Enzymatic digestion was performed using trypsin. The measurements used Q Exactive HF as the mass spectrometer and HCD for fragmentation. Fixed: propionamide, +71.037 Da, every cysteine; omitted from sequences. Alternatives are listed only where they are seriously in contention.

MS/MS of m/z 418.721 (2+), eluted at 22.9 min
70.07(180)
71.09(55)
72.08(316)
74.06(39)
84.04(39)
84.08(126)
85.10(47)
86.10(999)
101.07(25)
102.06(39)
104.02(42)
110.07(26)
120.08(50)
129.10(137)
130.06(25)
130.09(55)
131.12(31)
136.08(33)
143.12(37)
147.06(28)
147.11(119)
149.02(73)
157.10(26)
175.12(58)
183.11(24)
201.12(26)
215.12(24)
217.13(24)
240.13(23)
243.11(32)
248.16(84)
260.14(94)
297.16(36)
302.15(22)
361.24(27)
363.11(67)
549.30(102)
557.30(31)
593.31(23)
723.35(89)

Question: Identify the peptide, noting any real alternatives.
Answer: LCGMLTK
Estimated probability: 0.99

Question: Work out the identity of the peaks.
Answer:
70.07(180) n/a
71.09(55) n/a
72.08(316) n/a
74.06(39) imm(T)
84.04(39) n/a
84.08(126) imm(K-NH3)
85.10(47) n/a
86.10(999) imm(L/I)
101.07(25) n/a
102.06(39) n/a
104.02(42) n/a
110.07(26) n/a
120.08(50) n/a
129.10(137) y1-H2O
130.06(25) n/a
130.09(55) y1-NH3
131.12(31) n/a
136.08(33) n/a
143.12(37) n/a
147.06(28) n/a
147.11(119) y1
149.02(73) n/a
157.10(26) n/a
175.12(58) n/a
183.11(24) n/a
201.12(26) n/a
215.12(24) n/a
217.13(24) n/a
240.13(23) n/a
243.11(32) n/a
248.16(84) y2
260.14(94) a2
297.16(36) n/a
302.15(22) internal-GML
361.24(27) y3
363.11(67) internal-CGM
549.30(102) y5
557.30(31) n/a
593.31(23) n/a
723.35(89) y6

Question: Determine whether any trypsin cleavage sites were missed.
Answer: No site was missed.